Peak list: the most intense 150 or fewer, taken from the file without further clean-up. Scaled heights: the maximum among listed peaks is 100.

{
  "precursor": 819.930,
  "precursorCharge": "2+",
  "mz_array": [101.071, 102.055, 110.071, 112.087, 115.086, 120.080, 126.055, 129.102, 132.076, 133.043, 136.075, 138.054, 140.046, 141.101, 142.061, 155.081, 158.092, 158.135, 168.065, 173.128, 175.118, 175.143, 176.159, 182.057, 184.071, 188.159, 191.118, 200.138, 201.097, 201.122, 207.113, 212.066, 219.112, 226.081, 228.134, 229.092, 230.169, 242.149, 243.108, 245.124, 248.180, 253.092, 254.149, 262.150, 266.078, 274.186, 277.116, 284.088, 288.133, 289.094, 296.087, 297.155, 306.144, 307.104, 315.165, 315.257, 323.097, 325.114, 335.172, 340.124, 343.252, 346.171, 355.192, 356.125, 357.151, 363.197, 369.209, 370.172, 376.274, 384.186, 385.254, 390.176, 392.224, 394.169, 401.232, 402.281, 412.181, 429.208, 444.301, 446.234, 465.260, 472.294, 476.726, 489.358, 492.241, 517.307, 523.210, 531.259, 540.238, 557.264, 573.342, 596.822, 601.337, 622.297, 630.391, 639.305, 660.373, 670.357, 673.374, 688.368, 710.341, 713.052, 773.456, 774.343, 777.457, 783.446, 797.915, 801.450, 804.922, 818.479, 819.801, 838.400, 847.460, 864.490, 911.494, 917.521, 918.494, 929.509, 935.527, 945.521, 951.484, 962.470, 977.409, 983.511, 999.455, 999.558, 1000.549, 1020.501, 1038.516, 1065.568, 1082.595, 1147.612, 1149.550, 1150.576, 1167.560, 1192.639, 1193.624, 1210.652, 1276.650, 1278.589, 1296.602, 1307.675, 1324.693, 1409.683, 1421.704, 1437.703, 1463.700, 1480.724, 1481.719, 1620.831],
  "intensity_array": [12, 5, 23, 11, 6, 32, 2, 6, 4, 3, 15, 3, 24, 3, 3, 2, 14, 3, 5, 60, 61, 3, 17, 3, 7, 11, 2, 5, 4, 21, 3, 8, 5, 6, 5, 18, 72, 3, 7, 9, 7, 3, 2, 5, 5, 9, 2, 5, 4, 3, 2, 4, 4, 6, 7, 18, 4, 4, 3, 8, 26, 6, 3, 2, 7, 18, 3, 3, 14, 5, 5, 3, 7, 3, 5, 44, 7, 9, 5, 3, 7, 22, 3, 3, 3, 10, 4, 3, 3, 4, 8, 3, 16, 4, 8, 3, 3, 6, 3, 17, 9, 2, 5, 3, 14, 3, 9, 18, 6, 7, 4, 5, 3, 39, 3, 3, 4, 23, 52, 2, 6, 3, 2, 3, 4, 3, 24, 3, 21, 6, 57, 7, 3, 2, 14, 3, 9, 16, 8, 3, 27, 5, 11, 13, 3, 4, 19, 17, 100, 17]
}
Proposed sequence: [TMT6plex]-LEESLQAFETSR - high
Formula: C68[13C]4H116N17[15N]O25; Monoisotopic mass: 1637.8464 Da; Explained intensity: 36%; Backbone bonds with an ion: 11 of 11; Source protein: Sorbitol dehydrogenase (NEMVEDRAFT_v1g193535, A7SU04); Taxon: Nematostella vectensis; Precursor neutral mass: 1637.845 Da; Order taken from the database: none
Peak assignments:
| m/z | ion |
|---|---|
| 101.071 | imm Q |
| 102.055 | imm E |
| 112.087 | imm R-NH3 |
| 120.080 | imm F |
| 158.092 | y1-NH3 |
| 175.118 | y1 |
| 230.169 | cleaved tag |
| 245.124 | y2-NH3 |
| 262.150 | y2 |
| 315.257 | a1 |
| 343.252 | b1 |
| 346.171 | y3-NH3 |
| 363.197 | y3 |
| 444.301 | a2 |
| 472.294 | b2 |
| 492.241 | y4 |
| 573.342 | a3 |
| 601.337 | b3 |
| 639.305 | y5 |
| 660.373 | a4 |
| 670.357 | b4-H2O |
| 688.368 | b4 |
| 710.341 | y6 |
| 773.456 | a5 |
| 783.446 | b5-H2O |
| 801.450 | b5 |
| 838.400 | y7 |
| 911.494 | b6-H2O |
| 929.509 | b6 |
| 951.484 | y8 |
| 983.511 | b7-NH3 |
| 1000.549 | b7 |
| 1020.501 | y9-H2O |
| 1038.516 | y9 |
| 1147.612 | b8 |
| 1149.550 | y10-H2O |
| 1167.560 | y10 |
| 1276.650 | b9 |
| 1278.589 | y11-H2O |
| 1296.602 | y11 |

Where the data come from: Sample: Nematostella vectensis. The sample: material: decellularized mesoglea (extracellular matrix). Digestion protease: trypsin. MS used: Q Exactive.